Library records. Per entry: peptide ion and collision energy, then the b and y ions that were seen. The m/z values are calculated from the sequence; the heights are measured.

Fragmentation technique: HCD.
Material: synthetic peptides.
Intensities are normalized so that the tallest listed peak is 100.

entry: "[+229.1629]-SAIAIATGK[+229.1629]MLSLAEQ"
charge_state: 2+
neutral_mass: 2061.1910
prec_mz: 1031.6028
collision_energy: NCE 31
masses: [147.076,276.119,317.202,347.156,388.239,460.240,501.323,547.272,572.361,636.408,660.356,685.445,701.928,756.482,758.470,791.397,801.986,857.529,858.528,894.047,914.551,958.568,1148.655,1205.676,1271.809,1306.724,1377.761,1402.849,1490.845,1515.933,1561.882,1602.965,1674.966,1746.003]
heights: [6,3,13,3,29,3,46,4,49,15,2,39,27,22,48,2,53,13,52,72,2,100,3,11,4,13,21,3,8,4,12,1,3,2]
label: ["y1+","y2+","b1+","y3+","b2+","y4+","b3+","y5+","b4+","b9++","y6+","b5+","b10++","b6+","b11++","y7+","b12++","b7+","b13++","b14++","b8+","b15++","y8+","y9+","b9+","y10+","y11+","b10+","y12+","b11+","y13+","b12+","y14+","y15+"]

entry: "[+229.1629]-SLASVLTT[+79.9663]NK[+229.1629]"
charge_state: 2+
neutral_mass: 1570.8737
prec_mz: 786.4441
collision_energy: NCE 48
masses: [317.202,376.276,430.286,490.319,501.323,588.355,687.424,800.508]
heights: [93,46,69,21,74,100,26,11]
label: ["b1+","y1+","b2+","y2+","b3+","b4+","b5+","b6+"]

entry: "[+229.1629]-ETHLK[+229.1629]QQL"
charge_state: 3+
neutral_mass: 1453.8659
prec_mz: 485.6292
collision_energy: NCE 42
masses: [132.102,260.160,299.163,355.705,359.213,460.260,498.314,534.334,597.319,710.403,745.477,858.561]
heights: [7,1,61,9,51,100,1,34,83,12,13,4]
label: ["y1+","y2+","b3++","b4++","b1+","b2+","y6++","b5++","b3+","b4+","y4+","y5+"]

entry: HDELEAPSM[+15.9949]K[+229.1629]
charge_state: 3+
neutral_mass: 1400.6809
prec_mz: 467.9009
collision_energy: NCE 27
masses: [253.093,262.159,305.675,312.635,348.153,354.202,376.276,382.136,389.720,495.220,523.311,610.343,624.262,695.299,707.396]
heights: [11,3,4,1,2,100,25,9,9,13,15,28,32,59,8]
label: ["b2+","y2++","y3++","b5++","b6++","y4++","y1+","b3+","y5++","b4+","y2+","y3+","b5+","b6+","y4+"]

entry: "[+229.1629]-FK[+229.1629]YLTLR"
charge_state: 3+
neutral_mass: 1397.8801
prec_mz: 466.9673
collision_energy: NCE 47
masses: [175.119,195.129,288.203,367.752,377.239,389.251,449.284,502.335,505.826,511.832,556.349,665.398,897.560]
heights: [100,2,10,48,19,9,42,7,12,3,2,6,1]
label: ["y1+","y3++","y2+","b2++","b1+","y3+","b3++","y4+","b4++","y6++","b5++","y5+","b3+"]

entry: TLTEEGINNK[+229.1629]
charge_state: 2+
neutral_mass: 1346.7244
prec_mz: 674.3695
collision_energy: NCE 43
masses: [215.139,316.187,376.276,490.319,604.362,717.446,774.467,903.510,1032.552]
heights: [59,14,59,49,100,14,45,14,4]
label: ["b2+","b3+","y1+","y2+","y3+","y4+","y5+","y6+","y7+"]

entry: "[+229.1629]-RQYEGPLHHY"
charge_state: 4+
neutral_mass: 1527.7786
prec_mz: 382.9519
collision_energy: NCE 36
masses: [182.081,257.669,319.140,339.200,386.271,403.722,404.223,432.232,456.199,480.759,537.301,806.436,863.457,1073.594]
heights: [7,16,44,25,8,88,24,100,8,19,8,6,10,7]
label: ["y1+","b2++","y2+","b3++","b1+","b4++","b8+++","b5++","y3+","b6++","b7++","b4+","b5+","b7+"]

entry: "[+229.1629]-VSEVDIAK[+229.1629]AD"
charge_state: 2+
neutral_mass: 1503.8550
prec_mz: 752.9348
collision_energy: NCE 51
masses: [329.239,416.271,545.313,562.340,633.377,644.382,746.461,759.409,861.488,872.493,943.530,960.556]
heights: [58,39,65,11,9,15,4,100,1,6,3,2]
label: ["b1+","b2+","b3+","y3+","y4+","b4+","y5+","b5+","y6+","b6+","b7+","y7+"]

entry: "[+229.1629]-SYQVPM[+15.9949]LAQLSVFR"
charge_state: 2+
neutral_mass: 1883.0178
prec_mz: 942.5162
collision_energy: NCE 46
masses: [175.119,317.202,322.187,421.256,480.266,508.288,608.324,621.372,707.393,749.430,804.445,820.468,933.552,951.481]
heights: [44,84,9,8,63,7,100,5,41,3,3,7,4,1]
label: ["y1+","b1+","y2+","y3+","b2+","y4+","b3+","y5+","b4+","y6+","b5+","y7+","y8+","b6+"]

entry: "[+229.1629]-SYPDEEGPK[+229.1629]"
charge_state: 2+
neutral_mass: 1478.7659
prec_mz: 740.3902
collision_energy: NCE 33
masses: [317.202,376.276,473.328,480.266,500.761,530.350,582.293,659.393,692.345,788.435,821.388,903.462,950.430,1000.515,1007.452,1163.578]
heights: [62,11,34,85,7,74,9,24,70,62,20,10,33,100,18,20]
label: ["b1+","y1+","y2+","b2+","y7++","y3+","y8++","y4+","b4+","y5+","b5+","y6+","b6+","y7+","b7+","y8+"]

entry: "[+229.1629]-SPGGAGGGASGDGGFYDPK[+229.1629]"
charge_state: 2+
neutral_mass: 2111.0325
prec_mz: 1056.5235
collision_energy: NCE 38
masses: [317.202,376.276,471.276,473.328,528.298,588.355,599.335,656.357,713.378,770.399,841.437,928.469,1012.530,1100.517,1157.538,1214.560,1361.628,1639.719]
heights: [20,19,3,100,6,2,4,2,2,4,3,1,2,5,1,2,1,2]
label: ["b1+","y1+","b3+","y2+","b4+","y3+","b5+","b6+","b7+","b8+","b9+","b10+","y7+","b12+","b13+","b14+","b15+","b17+"]

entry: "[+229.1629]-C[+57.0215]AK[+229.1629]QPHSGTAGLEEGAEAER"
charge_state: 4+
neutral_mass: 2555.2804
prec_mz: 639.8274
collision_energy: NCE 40
masses: [175.119,304.162,375.199,390.201,394.227,409.752,423.238,442.245,473.781,475.927,499.606,504.241,505.234,518.613,522.307,556.308,575.278,590.837,599.322,632.300,634.353,661.344,662.863,713.387,748.906,761.342,777.417,818.496,833.959,890.385,898.480,946.554,1003.469,1060.491,1131.528,1232.575,1289.597,1376.629]
heights: [35,6,30,8,16,36,20,18,100,17,9,19,4,33,8,5,13,37,4,71,12,3,10,12,14,52,44,4,7,41,6,9,8,18,8,2,4,4]
label: ["y1+","y2+","y3+","b1+","b6+++","b3++","b7+++","b8+++","b4++","b9+++","b10+++","y4+","y15+++","b11+++","b5++","b12+++","y5+","b6++","b13+++","y6+","b7++","b15+++","b8++","b9++","b10++","y7+","b11++","b3+","b12++","y8+","b13++","b4+","y9+","y10+","y11+","y12+","y13+","y14+"]